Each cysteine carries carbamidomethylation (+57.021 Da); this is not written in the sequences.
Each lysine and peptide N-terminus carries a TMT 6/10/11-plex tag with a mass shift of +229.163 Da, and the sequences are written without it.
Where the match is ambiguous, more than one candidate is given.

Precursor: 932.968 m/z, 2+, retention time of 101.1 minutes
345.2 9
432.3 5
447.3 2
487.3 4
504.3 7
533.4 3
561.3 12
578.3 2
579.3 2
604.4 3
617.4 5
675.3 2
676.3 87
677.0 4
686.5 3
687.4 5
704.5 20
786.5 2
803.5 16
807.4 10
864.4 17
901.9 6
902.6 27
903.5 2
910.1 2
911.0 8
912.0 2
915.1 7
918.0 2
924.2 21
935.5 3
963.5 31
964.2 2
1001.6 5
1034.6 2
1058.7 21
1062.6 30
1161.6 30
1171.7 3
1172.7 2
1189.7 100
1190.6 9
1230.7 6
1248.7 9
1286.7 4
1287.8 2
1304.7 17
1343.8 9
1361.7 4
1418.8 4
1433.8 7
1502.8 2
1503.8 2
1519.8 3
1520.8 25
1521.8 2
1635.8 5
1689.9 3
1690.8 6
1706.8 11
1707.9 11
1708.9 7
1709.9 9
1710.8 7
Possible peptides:
1) DSEDMGVVVSLGTGNR, probability 0.99
Elemental formula: C73[13C]4H130N21[15N]O29S
Monoisotopic mass: 1863.9199 Da
Intensity explained: 85%
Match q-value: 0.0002
Observed mass: 1863.921 Da
Order taken from the database: G14-N15
Fragment matches:
447.3 → y4
504.3 → y5 +G
617.4 → y6 +L
704.5 → y7 +S
803.5 → y8 +V
902.6 → y9 +V
1001.6 → y10 +V
1058.7 → y11 +G
1189.7 → y12 +M
1304.7 → y13 +D
1433.8 → y14 +E
1520.8 → y15 +S
345.2 → b1 +D
432.3 → b2 +S
561.3 → b3 +E
676.3 → b4 +D
807.4 → b5 +M
864.4 → b6 +G
963.5 → b7 +V
1062.6 → b8 +V
1161.6 → b9 +V
1248.7 → b10 +S
1361.7 → b11 +L
1418.8 → b12 +G
1519.8 → b13 +T
1690.8 → b15 +GN
487.3 → y5-NH3
686.5 → y7-H2O
687.4 → y7-NH3
786.5 → y8-NH3
1171.7 → y12-H2O
1286.7 → y13-H2O
1502.8 → y15-H2O
1230.7 → b10-H2O
1343.8 → b11-H2O
533.4 → a3
935.5 → a7
924.2 → prec-H2O^2
903.5 → y9 13C
1190.6 → y12 13C
1521.8 → y15 13C

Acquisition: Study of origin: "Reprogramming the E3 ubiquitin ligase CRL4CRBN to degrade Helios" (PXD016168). The sample was obtained from Homo sapiens. Sample conditions: run type: fraction series; strain: Jurkat; material: cells; health: T-cell acute lymphoblastic leukemia cell line; time: 4 hours; tmt channels: vehicle (DMSO) x3, ALV1 1 µM, ALV2 1 µM; fraction: 15. enzyme=trypsin. The peptide ions were fragmented by CID; the mass spectrometer was Orbitrap Fusion Lumos. The fragment scans are low resolution (about ±0.5 m/z).